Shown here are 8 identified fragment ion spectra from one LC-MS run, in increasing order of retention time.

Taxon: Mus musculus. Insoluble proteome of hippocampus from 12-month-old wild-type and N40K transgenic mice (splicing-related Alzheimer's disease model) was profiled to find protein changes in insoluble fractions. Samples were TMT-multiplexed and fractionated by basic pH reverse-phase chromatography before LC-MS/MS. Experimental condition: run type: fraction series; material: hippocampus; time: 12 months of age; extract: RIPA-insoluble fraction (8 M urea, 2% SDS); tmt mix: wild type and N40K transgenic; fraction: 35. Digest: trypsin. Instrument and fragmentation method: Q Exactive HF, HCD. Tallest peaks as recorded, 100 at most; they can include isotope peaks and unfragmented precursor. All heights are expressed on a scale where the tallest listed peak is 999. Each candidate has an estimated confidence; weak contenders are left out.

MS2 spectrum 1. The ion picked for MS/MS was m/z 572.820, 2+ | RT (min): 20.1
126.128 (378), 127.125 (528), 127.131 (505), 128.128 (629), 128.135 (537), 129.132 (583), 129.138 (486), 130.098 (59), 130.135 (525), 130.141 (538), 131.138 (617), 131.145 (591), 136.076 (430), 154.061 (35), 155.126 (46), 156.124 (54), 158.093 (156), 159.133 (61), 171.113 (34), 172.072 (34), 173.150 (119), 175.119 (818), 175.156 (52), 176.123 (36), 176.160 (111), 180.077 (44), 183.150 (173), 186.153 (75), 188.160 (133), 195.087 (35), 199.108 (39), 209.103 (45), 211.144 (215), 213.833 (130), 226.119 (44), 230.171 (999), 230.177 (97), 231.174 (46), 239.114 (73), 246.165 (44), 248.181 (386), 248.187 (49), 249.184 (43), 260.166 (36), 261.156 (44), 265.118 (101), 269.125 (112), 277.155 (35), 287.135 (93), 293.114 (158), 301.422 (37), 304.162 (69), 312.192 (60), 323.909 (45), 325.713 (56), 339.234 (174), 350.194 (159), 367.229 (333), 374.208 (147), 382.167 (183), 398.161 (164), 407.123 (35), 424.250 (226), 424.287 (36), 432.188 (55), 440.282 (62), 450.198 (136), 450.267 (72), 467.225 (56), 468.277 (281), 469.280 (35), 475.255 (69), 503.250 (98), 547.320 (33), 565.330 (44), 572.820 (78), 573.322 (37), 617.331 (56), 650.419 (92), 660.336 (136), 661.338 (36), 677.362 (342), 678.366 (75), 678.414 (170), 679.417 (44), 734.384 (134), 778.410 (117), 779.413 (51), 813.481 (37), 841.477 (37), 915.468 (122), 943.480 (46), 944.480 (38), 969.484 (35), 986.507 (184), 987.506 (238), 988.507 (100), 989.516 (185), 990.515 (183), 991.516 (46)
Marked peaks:
mz,ion
175.119,y1
304.162,y2
467.225,y3
677.362,y5
778.410,y6
367.229,b1
468.277,b2
565.330,b3
678.414,b4
841.477,b5
158.093,y1-NH3
287.135,y2-NH3
450.198,y3-NH3
660.336,y5-NH3
450.267,b2-H2O
547.320,b3-H2O
339.234,a1
440.282,a2
650.419,a4
813.481,a5
572.820,p++
312.192,int TPL
374.208,int PLY
475.255,int TPLY
503.250,int PLYE
136.076,Imm-Y
230.171,whole tag
126.128,tag reporter
127.125,tag reporter
127.131,tag reporter
128.128,tag reporter
128.135,tag reporter
129.132,tag reporter
129.138,tag reporter
130.135,tag reporter
130.141,tag reporter
131.138,tag reporter
131.145,tag reporter
176.123,y1 13C
231.174,whole tag 13C
469.280,b2 13C
573.322,p++ 13C
661.338,y5-NH3 13C
678.366,y5 13C
679.417,b4 13C
779.413,y6 13C
Match: [+229.1629]-HTPLYER
Confidence: very strong, 99%
PTMs: a TMT 6/10/11-plex tag on the N-terminus | Elemental formula: C49[13C]4H82N13[15N]O14 | Backbone bonds with an ion: 6 of 6

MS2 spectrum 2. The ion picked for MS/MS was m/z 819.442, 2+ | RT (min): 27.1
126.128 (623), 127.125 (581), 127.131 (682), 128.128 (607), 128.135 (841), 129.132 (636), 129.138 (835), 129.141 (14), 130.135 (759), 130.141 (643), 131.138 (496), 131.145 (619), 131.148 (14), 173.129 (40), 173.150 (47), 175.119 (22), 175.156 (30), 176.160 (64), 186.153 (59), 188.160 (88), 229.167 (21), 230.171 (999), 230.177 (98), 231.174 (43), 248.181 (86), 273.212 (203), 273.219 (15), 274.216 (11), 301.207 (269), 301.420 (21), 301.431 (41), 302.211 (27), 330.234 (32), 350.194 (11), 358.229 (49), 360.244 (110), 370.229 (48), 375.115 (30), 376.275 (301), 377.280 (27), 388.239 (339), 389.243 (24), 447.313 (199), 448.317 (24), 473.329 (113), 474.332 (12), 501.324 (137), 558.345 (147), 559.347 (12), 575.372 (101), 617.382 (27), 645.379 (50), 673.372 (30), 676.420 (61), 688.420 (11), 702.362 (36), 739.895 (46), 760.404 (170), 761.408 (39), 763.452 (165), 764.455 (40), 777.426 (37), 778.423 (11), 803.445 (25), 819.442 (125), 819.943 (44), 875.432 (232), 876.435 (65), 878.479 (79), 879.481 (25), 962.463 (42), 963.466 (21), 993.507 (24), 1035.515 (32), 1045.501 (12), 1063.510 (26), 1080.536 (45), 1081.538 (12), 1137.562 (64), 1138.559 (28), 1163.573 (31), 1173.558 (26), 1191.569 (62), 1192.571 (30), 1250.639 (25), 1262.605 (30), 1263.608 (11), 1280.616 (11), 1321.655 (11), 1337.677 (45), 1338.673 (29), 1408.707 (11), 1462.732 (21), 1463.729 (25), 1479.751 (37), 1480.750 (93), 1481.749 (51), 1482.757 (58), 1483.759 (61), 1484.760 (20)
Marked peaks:
mz,ion
376.275,y1
447.313,y2
575.372,y3
676.420,y4
763.452,y5
878.479,y6
993.507,y7
1080.536,y8
1137.562,y9
1250.639,y10
1337.677,y11
301.207,b1
388.239,b2
501.324,b3
558.345,b4
645.379,b5
760.404,b6
875.432,b7
962.463,b8
1063.510,b9
1191.569,b10
1262.605,b11
370.229,b2-H2O
1045.501,b9-H2O
1173.558,b10-H2O
273.212,a1
360.244,a2
473.329,a3
617.382,a5
1035.515,a9
1163.573,a10
819.442,p++
375.115,int GSDD
230.171,whole tag
126.128,tag reporter
127.125,tag reporter
127.131,tag reporter
128.128,tag reporter
128.135,tag reporter
129.132,tag reporter
129.138,tag reporter
129.141,tag reporter
130.135,tag reporter
130.141,tag reporter
131.138,tag reporter
131.145,tag reporter
131.148,tag reporter
231.174,whole tag 13C
274.216,a1 13C
302.211,b1 13C
377.280,y1 13C
389.243,b2 13C
448.317,y2 13C
474.332,a3 13C
559.347,b4 13C
761.408,b6 13C
764.455,y5 13C
819.943,p++ 13C
876.435,b7 13C
879.481,y6 13C
963.466,b8 13C
1081.538,y8 13C
1138.559,y9 13C
1192.571,b10 13C
1263.608,b11 13C
1338.673,y11 13C
Match: [+229.1629]-ASLGSDDSTQAK[+229.1629]
Confidence: very strong, 99%
PTMs: a TMT 6/10/11-plex tag on the N-terminus and a TMT 6/10/11-plex tag on K12 | Elemental formula: C62[13C]8H118N16[15N]2O26 | Backbone bonds with an ion: 11 of 11

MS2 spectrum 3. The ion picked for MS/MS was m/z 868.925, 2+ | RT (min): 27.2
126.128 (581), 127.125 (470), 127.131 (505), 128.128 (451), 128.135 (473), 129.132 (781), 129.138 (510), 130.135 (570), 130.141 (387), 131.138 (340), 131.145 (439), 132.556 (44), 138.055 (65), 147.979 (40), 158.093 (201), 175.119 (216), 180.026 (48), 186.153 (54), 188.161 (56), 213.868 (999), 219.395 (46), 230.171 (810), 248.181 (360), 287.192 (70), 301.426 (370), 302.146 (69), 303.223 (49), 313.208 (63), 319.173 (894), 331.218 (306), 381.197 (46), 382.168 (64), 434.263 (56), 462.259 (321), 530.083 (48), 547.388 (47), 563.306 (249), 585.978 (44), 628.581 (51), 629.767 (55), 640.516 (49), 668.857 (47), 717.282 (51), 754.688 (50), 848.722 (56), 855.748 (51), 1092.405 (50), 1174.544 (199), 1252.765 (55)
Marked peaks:
mz,ion
175.119,y1
319.173,y3
1174.544,y14
331.218,b1
462.259,b2
563.306,b3
158.093,y1-NH3
302.146,y3-NH3
303.223,a1
434.263,a2
230.171,whole tag
126.128,tag reporter
127.125,tag reporter
127.131,tag reporter
128.128,tag reporter
128.135,tag reporter
129.132,tag reporter
129.138,tag reporter
130.135,tag reporter
130.141,tag reporter
131.138,tag reporter
131.145,tag reporter
Match: [+229.1629]-TMTPAGGSGGGLSDSGR
Confidence: strong, 90%
PTMs: a TMT 6/10/11-plex tag on the N-terminus | Elemental formula: C66[13C]4H118N21[15N]O27S | Backbone bonds with an ion: 5 of 16

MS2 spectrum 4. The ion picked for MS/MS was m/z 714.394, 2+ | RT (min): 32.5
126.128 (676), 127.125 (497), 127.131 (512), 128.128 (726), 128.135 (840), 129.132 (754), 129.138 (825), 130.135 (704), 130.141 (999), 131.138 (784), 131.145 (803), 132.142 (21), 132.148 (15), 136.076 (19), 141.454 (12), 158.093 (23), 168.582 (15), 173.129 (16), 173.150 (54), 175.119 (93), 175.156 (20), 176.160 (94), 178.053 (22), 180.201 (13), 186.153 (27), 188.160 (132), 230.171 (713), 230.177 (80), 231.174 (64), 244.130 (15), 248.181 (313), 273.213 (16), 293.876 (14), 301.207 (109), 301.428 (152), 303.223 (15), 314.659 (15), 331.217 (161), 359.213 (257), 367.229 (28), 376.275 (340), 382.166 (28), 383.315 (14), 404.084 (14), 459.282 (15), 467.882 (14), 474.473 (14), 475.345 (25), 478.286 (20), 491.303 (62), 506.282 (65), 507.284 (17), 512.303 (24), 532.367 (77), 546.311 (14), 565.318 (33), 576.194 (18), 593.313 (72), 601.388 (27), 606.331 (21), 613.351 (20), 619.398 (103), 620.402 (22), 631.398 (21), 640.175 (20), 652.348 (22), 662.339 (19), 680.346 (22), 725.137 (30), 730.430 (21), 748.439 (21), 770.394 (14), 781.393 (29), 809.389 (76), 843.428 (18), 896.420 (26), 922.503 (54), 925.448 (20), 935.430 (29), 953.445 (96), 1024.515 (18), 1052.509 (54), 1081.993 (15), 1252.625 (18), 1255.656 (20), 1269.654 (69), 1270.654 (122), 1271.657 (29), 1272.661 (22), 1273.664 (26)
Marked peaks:
mz,ion
376.275,y1
475.345,y2
532.367,y3
619.398,y4
748.439,y5
922.503,y7
359.213,b1
506.282,b2
593.313,b3
680.346,b4
809.389,b5
896.420,b6
953.445,b7
1052.509,b8
601.388,y4-H2O
730.430,y5-H2O
662.339,b4-H2O
935.430,b7-H2O
331.217,a1
478.286,a2
565.318,a3
652.348,a4
781.393,a5
925.448,a7
1024.515,a8
244.130,int SGV
230.171,whole tag
126.128,tag reporter
127.125,tag reporter
127.131,tag reporter
128.128,tag reporter
128.135,tag reporter
129.132,tag reporter
129.138,tag reporter
130.135,tag reporter
130.141,tag reporter
131.138,tag reporter
131.145,tag reporter
132.142,tag reporter 13C
132.148,tag reporter 13C
231.174,whole tag 13C
507.284,b2 13C
620.402,y4 13C
Match: [+229.1629]-EFSSESGVK[+229.1629]
Confidence: very strong, 99%
PTMs: a TMT 6/10/11-plex tag on the N-terminus and a TMT 6/10/11-plex tag on K9 | Elemental formula: C57[13C]8H104N12[15N]2O21 | Backbone bonds with an ion: 8 of 8

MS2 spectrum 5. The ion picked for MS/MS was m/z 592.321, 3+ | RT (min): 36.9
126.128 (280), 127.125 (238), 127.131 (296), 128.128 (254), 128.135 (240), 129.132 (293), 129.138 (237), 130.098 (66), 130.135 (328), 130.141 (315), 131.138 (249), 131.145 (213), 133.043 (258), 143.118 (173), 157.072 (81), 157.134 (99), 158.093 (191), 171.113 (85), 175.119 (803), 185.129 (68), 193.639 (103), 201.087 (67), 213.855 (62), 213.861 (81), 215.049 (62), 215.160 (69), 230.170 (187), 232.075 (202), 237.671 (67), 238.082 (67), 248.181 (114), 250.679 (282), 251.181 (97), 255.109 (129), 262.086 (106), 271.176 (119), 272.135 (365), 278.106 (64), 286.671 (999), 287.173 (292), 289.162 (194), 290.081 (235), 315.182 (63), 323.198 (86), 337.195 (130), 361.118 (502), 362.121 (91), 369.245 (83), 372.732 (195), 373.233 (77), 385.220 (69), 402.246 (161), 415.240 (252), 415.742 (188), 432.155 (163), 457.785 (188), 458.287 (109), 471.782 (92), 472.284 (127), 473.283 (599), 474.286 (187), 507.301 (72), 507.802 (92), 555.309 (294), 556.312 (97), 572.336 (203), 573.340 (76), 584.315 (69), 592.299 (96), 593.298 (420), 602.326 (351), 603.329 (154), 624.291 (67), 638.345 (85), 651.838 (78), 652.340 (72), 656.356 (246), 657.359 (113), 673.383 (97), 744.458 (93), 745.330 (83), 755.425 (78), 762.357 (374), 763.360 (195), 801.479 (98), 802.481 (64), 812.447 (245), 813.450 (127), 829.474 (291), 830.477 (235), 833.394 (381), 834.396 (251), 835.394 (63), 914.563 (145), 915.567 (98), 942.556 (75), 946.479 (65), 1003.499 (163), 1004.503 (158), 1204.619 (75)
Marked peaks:
mz,ion
175.119,y1
289.162,y2
402.246,y3
473.283,y4
602.326,y5
762.357,y6
833.394,y7
946.479,y8
1003.499,y9
193.639,b1++
572.336,b3
286.671,b3++
673.383,b4
337.195,b4++
829.474,b6
415.240,b6++
942.556,b7
471.782,b7++
507.301,b8++
651.838,b10++
158.093,y1-NH3
272.135,y2-NH3
385.220,y3-NH3
584.315,y5-H2O
745.330,y6-NH3
555.309,b3-NH3
656.356,b4-NH3
755.425,b5-NH3
812.447,b6-NH3
801.479,a6
914.563,a7
143.118,int GL-CO
157.134,int LA-CO
171.113,int GL
185.129,int LA
201.087,int EA
232.075,int AC[+57.0215]
262.086,int C[+57.0215]E-CO
290.081,int C[+57.0215]E
361.118,int AC[+57.0215]E
432.155,int AC[+57.0215]EA
133.043,Imm-C(cam)
230.170,whole tag
126.128,tag reporter
127.125,tag reporter
127.131,tag reporter
128.128,tag reporter
128.135,tag reporter
129.132,tag reporter
129.138,tag reporter
130.135,tag reporter
130.141,tag reporter
131.138,tag reporter
131.145,tag reporter
287.173,b3++ 13C
362.121,int AC[+57.0215]E 13C
415.742,b6++ 13C
474.286,y4 13C
507.802,b8++ 13C
556.312,b3-NH3 13C
573.340,b3 13C
603.329,y5 13C
652.340,b10++ 13C
657.359,b4-NH3 13C
763.360,y6 13C
802.481,a6 13C
813.450,b6-NH3 13C
830.477,b6 13C
834.396,y7 13C
835.394,y7 13C2
915.567,a7 13C
1004.503,y9 13C
Match: [+229.1629]-RADTVGLAC[+57.0215]EAINR
Confidence: very strong, 99%
PTMs: a TMT 6/10/11-plex tag on the N-terminus and carbamidomethylation on C9 | Elemental formula: C70[13C]4H128N23[15N]O24S | Backbone bonds with an ion: 12 of 13

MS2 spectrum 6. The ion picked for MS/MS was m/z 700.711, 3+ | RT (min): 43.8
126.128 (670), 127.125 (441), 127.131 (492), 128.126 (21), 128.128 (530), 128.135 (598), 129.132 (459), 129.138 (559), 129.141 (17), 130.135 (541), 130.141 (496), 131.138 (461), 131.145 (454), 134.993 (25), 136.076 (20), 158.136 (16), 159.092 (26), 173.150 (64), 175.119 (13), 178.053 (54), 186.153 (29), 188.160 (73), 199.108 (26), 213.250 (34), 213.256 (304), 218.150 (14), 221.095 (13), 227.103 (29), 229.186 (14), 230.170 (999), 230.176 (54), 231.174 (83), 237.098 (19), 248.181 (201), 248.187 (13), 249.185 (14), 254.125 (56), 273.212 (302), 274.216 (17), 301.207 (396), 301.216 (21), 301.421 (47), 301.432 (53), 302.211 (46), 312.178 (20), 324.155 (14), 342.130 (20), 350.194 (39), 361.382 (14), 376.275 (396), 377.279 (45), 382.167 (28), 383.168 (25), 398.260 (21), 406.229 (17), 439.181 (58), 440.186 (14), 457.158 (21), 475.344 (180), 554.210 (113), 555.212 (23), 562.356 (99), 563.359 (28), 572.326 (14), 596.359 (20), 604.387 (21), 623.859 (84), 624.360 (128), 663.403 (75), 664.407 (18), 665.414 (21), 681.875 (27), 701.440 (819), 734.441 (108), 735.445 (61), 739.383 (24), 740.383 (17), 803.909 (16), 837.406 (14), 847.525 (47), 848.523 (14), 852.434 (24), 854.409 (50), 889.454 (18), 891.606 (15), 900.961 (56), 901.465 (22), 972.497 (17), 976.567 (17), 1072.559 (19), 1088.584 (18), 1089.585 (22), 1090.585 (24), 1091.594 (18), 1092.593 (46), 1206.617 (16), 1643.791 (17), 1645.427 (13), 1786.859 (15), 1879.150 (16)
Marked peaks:
mz,ion
376.275,y1
562.356,y2
663.403,y3
734.441,y4
847.525,y5
976.567,y6
623.859,y8++
301.207,b1
398.260,b2
624.360,b4
739.383,b5
854.409,b6
273.212,a1
596.359,a4
324.155,int PPE
342.130,int PED
439.181,int PPED
457.158,int PEDD
554.210,int PPEDD
159.092,Imm-W
230.170,whole tag
126.128,tag reporter
127.125,tag reporter
127.131,tag reporter
128.126,tag reporter
128.128,tag reporter
128.135,tag reporter
129.132,tag reporter
129.138,tag reporter
129.141,tag reporter
130.135,tag reporter
130.141,tag reporter
131.138,tag reporter
131.145,tag reporter
231.174,whole tag 13C
274.216,a1 13C
377.279,y1 13C
440.186,int PPED 13C
555.212,int PPEDD 13C
563.359,y2 13C
664.407,y3 13C
735.445,y4 13C
740.383,b5 13C
848.523,y5 13C
Match: [+229.1629]-APPEDDNREIATWK[+229.1629]
Confidence: very strong, 99%
PTMs: a TMT 6/10/11-plex tag on the N-terminus and a TMT 6/10/11-plex tag on K14 | Elemental formula: C87[13C]8H148N22[15N]2O29 | Backbone bonds with an ion: 11 of 13

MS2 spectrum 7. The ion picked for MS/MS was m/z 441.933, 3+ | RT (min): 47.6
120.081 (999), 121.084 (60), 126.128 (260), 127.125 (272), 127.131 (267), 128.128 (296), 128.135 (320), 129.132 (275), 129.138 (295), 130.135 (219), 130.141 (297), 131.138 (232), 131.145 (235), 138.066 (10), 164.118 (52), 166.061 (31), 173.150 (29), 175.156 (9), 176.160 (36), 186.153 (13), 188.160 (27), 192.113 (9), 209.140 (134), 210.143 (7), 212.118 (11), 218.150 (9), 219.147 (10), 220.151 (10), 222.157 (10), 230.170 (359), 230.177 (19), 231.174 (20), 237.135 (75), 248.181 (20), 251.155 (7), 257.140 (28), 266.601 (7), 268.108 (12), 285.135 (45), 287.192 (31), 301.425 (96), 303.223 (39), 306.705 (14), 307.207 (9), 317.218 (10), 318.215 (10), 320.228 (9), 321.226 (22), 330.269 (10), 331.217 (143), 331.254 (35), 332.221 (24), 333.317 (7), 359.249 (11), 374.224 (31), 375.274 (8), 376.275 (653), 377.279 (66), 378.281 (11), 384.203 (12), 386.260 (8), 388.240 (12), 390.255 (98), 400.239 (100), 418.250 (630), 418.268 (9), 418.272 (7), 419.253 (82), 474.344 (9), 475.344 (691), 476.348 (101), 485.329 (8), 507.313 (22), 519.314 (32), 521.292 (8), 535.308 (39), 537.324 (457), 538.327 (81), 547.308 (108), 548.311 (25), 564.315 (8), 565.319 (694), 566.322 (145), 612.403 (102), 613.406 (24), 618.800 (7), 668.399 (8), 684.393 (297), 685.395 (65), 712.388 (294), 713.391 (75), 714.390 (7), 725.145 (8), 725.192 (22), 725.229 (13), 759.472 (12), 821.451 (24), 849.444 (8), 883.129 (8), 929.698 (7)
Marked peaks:
mz,ion
376.275,y1
475.344,y2
612.403,y3
306.705,y3++
759.472,y4
331.217,b1
418.250,b2
565.319,b3
712.388,b4
849.444,b5
359.249,y1-NH3
400.239,b2-H2O
547.308,b3-H2O
303.223,a1
390.255,a2
537.324,a3
684.393,a4
821.451,a5
209.140,int HV-CO
237.135,int HV
257.140,int FH-CO
285.135,int FH
384.203,int FHV
120.081,Imm-F
230.170,whole tag
126.128,tag reporter
127.125,tag reporter
127.131,tag reporter
128.128,tag reporter
128.135,tag reporter
129.132,tag reporter
129.138,tag reporter
130.135,tag reporter
130.141,tag reporter
131.138,tag reporter
131.145,tag reporter
121.084,Imm-F 13C
210.143,int HV-CO 13C
231.174,whole tag 13C
307.207,y3++ 13C
332.221,b1 13C
377.279,y1 13C
378.281,y1 13C2
419.253,b2 13C
476.348,y2 13C
538.327,a3 13C
548.311,b3-H2O 13C
566.322,b3 13C
613.406,y3 13C
685.395,a4 13C
713.391,b4 13C
714.390,b4 13C2
Match: [+229.1629]-TSFFHVK[+229.1629]
Confidence: very strong, 99%
PTMs: a TMT 6/10/11-plex tag on the N-terminus and a TMT 6/10/11-plex tag on K7 | Elemental formula: C58[13C]8H100N12[15N]2O14 | Backbone bonds with an ion: 6 of 6

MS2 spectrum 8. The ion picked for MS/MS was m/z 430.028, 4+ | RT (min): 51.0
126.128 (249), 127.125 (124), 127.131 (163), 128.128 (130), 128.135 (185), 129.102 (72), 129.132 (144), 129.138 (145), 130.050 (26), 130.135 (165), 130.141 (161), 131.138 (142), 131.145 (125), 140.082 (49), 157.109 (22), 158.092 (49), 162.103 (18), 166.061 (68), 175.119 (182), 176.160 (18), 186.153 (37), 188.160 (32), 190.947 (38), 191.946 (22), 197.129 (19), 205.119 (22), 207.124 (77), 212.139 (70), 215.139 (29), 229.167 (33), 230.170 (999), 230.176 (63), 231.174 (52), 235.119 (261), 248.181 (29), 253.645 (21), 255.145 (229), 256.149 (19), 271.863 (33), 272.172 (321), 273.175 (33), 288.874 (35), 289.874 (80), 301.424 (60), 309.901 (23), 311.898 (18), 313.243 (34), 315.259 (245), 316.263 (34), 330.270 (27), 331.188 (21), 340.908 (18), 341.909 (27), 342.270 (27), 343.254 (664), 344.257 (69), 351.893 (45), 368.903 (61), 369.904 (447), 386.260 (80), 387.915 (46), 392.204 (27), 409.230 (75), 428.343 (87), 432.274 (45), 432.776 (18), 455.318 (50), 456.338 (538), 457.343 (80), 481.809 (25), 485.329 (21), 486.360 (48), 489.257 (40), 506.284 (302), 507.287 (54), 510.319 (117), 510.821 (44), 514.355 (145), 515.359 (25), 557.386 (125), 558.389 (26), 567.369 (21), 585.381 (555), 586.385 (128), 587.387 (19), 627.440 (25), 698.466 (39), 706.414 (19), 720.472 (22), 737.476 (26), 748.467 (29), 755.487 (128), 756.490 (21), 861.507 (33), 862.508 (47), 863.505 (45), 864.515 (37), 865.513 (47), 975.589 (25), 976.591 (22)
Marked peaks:
mz,ion
175.119,y1
272.172,y2
409.230,y3
205.119,y3++
506.284,y4
253.645,y4++
432.274,y5++
481.809,y6++
510.319,y7++
343.254,b1
456.338,b2
585.381,b3
698.466,b4
755.487,b5
157.109,y1-H2O
158.092,y1-NH3
255.145,y2-NH3
392.204,y3-NH3
489.257,y4-NH3
567.369,b3-H2O
737.476,b5-H2O
315.259,a1
428.343,a2
557.386,a3
207.124,int PH-CO
235.119,int PH
455.318,int K[+229.1629]P
514.355,int GVK[+229.1629]
627.440,int LGVK[+229.1629]
230.170,whole tag
126.128,tag reporter
127.125,tag reporter
127.131,tag reporter
128.128,tag reporter
128.135,tag reporter
129.132,tag reporter
129.138,tag reporter
130.135,tag reporter
130.141,tag reporter
131.138,tag reporter
131.145,tag reporter
231.174,whole tag 13C
256.149,y2-NH3 13C
273.175,y2 13C
316.263,a1 13C
344.257,b1 13C
432.776,y5++ 13C
457.343,b2 13C
507.287,y4 13C
510.821,y7++ 13C
515.359,int GVK[+229.1629] 13C
558.389,a3 13C
586.385,b3 13C
587.387,b3 13C2
756.490,b5 13C
Match: [+229.1629]-LLELGVK[+229.1629]PHPR
Confidence: very strong, 99%
PTMs: a TMT 6/10/11-plex tag on the N-terminus and a TMT 6/10/11-plex tag on K7 | Elemental formula: C74[13C]8H139N19[15N]2O18 | Backbone bonds with an ion: 10 of 10